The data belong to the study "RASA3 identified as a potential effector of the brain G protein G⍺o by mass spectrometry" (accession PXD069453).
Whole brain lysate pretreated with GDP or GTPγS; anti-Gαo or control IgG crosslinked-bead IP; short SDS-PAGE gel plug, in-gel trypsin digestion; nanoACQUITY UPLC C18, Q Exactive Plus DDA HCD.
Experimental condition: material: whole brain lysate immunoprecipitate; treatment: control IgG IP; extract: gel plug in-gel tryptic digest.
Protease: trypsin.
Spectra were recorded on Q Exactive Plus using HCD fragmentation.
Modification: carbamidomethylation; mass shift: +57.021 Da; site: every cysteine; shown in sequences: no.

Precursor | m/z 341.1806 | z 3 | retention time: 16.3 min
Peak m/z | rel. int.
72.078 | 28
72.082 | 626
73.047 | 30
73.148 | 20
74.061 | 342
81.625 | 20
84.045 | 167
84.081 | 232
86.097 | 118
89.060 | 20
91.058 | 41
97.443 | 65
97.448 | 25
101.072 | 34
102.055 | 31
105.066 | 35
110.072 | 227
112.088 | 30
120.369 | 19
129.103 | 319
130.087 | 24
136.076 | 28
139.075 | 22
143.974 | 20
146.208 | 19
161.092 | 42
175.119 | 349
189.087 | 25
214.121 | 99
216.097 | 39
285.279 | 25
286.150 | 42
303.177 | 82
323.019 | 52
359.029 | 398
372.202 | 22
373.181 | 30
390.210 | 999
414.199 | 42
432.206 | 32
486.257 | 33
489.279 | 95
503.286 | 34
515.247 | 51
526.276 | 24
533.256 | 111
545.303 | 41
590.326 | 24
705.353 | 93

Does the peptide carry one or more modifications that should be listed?
None to report.

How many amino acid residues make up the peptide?
Residues: 9.

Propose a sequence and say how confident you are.
TSKDTVSQR
P(correct): 99%

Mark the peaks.
72.082 = immonium V | 74.061 = a1 | 84.045 = immonium Q-NH3 | 84.081 = immonium K-NH3 | 101.072 = immonium Q | 112.088 = immonium R-NH3 | 161.092 = a2 | 175.119 = y1 | 189.087 = b2 | 216.097 = SQ internal | 286.150 = y2-NH3 | 303.177 = y2 | 372.202 = y3-H2O | 373.181 = y3-NH3 | 390.210 = y3 | 414.199 = b4-H2O | 432.206 = b4 | 489.279 = y4 | 515.247 = b5-H2O | 533.256 = b5 | 590.326 = y5 | 705.353 = y6

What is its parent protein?
AP-2 complex subunit alpha-2 (Ap2a2, P17427), residues 921 to 929.

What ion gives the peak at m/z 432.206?
The annotation at m/z 432.206 is b4, which stands for the first 4 residues (TSKD), charge 1+.